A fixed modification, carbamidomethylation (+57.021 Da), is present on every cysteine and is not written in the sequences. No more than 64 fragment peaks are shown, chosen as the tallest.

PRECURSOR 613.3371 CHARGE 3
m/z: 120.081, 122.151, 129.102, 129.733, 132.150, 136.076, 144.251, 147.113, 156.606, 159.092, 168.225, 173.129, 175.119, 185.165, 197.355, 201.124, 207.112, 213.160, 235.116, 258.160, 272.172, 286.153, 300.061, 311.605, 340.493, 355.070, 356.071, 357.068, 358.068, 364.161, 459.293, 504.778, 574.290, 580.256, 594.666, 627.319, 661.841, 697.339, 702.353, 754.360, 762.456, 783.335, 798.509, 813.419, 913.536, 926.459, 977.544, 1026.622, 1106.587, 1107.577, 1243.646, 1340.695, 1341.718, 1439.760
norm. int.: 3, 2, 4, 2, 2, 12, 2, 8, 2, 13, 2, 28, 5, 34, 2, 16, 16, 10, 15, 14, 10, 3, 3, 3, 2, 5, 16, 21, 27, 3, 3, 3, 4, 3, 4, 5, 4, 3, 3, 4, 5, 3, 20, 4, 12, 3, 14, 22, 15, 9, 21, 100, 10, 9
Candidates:
* LVWVPHESQGFVAAGIK	0.99
Modified residues: none; Formula: C87H132N22O22; Theoretical neutral mass: 1836.9887 Da; Error: +0.4 ppm; Matched intensity: 47%; Backbone bonds with an ion: 9 of 16; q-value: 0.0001
Annotated peaks:
1340.695	y13
185.165	a2
1243.646	y12
1106.587	y11
977.544	y10
258.160	int VW-CO
159.092	Imm-W
213.160	b2
1439.760	y14
147.113	y1
762.456	y8
661.841	y13-H2O++
129.102	y1-H2O
813.419	y15++
286.153	int VW
120.081	Imm-F
459.293	y5
364.161	int PHE

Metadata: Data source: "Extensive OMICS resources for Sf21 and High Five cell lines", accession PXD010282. The study covers Spodoptera frugiperda and Trichoplusia ni. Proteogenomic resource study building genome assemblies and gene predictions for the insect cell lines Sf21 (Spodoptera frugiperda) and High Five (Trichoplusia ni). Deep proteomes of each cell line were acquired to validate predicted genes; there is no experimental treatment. Sample details: strain: High Five; material: cells; extract: tryptic peptides, high pH reversed-phase prefractionated; method: MaxQuant Andromeda peak list, HCD FTMS. Digestion protease: trypsin. Charge deconvolution was applied to those fragments whose charge was readable.